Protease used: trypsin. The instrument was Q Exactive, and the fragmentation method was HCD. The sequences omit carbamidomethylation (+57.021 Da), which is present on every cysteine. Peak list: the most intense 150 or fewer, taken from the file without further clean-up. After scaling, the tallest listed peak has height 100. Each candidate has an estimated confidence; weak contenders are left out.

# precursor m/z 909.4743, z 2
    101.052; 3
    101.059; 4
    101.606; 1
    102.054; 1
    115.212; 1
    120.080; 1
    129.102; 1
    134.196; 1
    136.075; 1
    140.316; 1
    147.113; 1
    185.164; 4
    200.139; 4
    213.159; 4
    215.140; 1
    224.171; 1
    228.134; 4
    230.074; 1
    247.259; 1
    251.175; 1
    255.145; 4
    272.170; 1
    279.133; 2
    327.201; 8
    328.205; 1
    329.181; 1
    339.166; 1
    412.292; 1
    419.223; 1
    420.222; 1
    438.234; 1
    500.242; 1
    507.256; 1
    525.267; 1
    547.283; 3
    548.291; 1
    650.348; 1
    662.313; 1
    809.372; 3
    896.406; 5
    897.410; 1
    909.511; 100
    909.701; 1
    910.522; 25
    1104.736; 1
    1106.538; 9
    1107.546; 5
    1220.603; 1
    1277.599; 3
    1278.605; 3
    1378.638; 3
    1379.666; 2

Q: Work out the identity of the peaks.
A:
m/z 147.113: y1
m/z 419.223: y4
m/z 547.283: y6
m/z 662.313: y7
m/z 809.372: y8
m/z 896.406: y9
m/z 1106.538: y11
m/z 1220.603: y12
m/z 1277.599: y13
m/z 1378.638: y14
m/z 213.159: b2
m/z 327.201: b3
m/z 129.102: y1-H2O
m/z 200.139: y2-H2O
m/z 185.164: a2
m/z 215.140: internal IT
m/z 228.134: internal LN
m/z 329.181: internal NIT
m/z 120.080: imm. F
m/z 328.205: b3 iso1
m/z 548.291: y6 iso1
m/z 897.410: y9 iso1
m/z 1107.546: y11 iso1
m/z 1278.605: y13 iso1

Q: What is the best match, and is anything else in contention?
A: VLNITGNPISFDGASNAK
Probability: 0.99

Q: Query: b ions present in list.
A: b2 and b3.

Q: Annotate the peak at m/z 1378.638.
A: At m/z 1378.638 the ion is y14, which denotes the last 14 residues (TGNPISFDGASNAK), charge 1+.

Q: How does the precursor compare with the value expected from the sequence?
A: We calculate m/z 909.4732, so the error is +1.2 ppm.